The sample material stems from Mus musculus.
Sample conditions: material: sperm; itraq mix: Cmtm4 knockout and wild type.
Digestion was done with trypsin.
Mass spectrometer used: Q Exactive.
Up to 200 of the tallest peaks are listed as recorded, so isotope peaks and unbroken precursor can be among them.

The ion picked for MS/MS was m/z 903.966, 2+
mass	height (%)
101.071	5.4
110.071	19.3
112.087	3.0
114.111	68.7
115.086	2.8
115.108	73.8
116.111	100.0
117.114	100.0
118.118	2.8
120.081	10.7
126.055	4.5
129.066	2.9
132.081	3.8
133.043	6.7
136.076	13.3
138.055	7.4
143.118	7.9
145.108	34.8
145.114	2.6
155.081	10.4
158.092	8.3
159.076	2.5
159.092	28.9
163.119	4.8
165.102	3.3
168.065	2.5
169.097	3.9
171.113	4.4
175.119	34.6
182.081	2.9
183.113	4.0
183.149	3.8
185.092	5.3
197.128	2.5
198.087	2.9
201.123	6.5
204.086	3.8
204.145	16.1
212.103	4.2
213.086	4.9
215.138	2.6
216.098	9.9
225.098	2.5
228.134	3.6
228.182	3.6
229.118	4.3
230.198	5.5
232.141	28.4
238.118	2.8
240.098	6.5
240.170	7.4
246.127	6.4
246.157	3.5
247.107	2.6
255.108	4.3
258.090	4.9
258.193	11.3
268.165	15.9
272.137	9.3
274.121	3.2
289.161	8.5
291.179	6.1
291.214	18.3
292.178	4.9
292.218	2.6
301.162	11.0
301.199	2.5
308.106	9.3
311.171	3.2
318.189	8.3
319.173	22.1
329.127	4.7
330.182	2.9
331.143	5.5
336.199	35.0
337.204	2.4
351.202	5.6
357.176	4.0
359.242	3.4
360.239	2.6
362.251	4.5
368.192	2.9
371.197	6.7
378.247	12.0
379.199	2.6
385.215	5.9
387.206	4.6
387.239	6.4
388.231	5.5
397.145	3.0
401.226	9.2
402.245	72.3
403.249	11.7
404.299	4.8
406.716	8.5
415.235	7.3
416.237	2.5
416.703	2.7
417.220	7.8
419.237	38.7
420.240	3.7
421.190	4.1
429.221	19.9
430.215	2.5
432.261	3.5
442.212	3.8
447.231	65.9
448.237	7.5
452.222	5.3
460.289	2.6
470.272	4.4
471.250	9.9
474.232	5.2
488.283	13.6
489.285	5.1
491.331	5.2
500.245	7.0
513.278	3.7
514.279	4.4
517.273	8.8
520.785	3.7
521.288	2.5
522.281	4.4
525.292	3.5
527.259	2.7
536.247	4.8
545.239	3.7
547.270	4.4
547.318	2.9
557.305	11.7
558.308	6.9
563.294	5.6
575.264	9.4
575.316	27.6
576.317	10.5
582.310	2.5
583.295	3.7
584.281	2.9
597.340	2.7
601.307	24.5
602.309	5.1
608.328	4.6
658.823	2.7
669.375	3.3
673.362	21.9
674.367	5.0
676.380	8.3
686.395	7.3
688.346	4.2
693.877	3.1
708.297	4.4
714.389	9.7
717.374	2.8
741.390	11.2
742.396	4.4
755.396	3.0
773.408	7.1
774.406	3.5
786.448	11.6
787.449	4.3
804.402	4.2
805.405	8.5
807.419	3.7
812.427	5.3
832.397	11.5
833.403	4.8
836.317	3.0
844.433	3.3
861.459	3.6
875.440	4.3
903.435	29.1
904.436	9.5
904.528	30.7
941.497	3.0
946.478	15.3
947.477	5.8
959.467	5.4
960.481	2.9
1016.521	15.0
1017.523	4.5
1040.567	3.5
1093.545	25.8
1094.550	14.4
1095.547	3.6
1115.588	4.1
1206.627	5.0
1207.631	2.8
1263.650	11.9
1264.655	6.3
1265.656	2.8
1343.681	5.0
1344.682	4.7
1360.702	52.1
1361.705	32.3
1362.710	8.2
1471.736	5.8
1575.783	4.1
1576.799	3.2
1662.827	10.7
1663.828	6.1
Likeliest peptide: [iTRAQ4plex]-SSQPGIFC[Carbamidomethyl]IGVDLNR [confident]
Calculated monoisotopic mass: 1805.9216 Da | Bonds covered: 13 of 14 | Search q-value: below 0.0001 | Taxon: Mus musculus | Observed mass: 1805.917 Da
Peak annotations: 101.07 (immonium Q) | 112.09 (immonium R-NH3) | 114.11 (tag reporter) | 115.11 (tag reporter) | 116.11 (tag reporter) | 117.11 (tag reporter) | 118.12 (tag reporter M+1) | 120.08 (immonium F) | 133.04 (immonium C(cam)) | 143.12 (GI-CO internal) | 145.11 (intact tag) | 155.08 (PG internal) | 158.09 (y(1)-NH3) | 171.11 (GI internal) | 175.12 (y(1)) | 198.09 (SQ-H2O internal) | 201.12 (DL-CO internal) | 204.15 (a(1)) | 216.10 (SQ internal) | 228.13 (LN internal) | 229.12 (DL internal) | 232.14 (b(1)) | 246.13 (C[Carbamidomethyl]I-CO internal) | 268.17 (PGI internal) | 272.14 (y(2)-NH3) | 274.12 (C[Carbamidomethyl]I internal) | 289.16 (y(2)) | 291.18 (a(2)) | 301.16 (b(2)-H2O) | 308.11 (FC[Carbamidomethyl] internal) | 319.17 (b(2)) | 331.14 (C[Carbamidomethyl]IG internal) | 385.22 (y(3)-NH3) | 402.25 (y(3)) | 403.25 (y(3) M+1) | 415.24 (PGIF internal) | 416.24 (PGIF internal M+1) | 419.24 (a(3)) | 420.24 (a(3) M+1) | 421.19 (IFC[Carbamidomethyl] internal) | 429.22 (b(3)-H2O) | 447.23 (b(3)) | 448.24 (b(3) M+1) | 500.25 (y(4)-NH3) | 517.27 (y(4)) | 527.26 (b(4)-NH3) | 575.26 (PGIFC[Carbamidomethyl] internal) | 583.30 (b(5)-H2O) | 584.28 (b(5)-NH3) | 601.31 (b(5)) | 602.31 (b(5) M+1) | 673.36 (y(6)) | 674.37 (y(6) M+1) | 686.40 (a(6)) | 688.35 (PGIFC[Carbamidomethyl]I internal) | 714.39 (b(6)) | 786.45 (y(7)) | 787.45 (y(7) M+1) | 844.43 (b(7)-NH3) | 861.46 (b(7)) | 946.48 (y(8)) | 947.48 (y(8) M+1) | 1093.55 (y(9)) | 1094.55 (y(9) M+1) | 1095.55 (y(9) M+2) | 1206.63 (y(10)) | 1207.63 (y(10) M+1) | 1263.65 (y(11)) | 1264.66 (y(11) M+1) | 1265.66 (y(11) M+2) | 1343.68 (y(12)-NH3) | 1344.68 (y(12)-NH3 M+1) | 1360.70 (y(12)) | 1361.71 (y(12) M+1) | 1362.71 (y(12) M+2) | 1471.74 (y(13)-NH3) | 1575.78 (y(14)) | 1576.80 (y(14) M+1)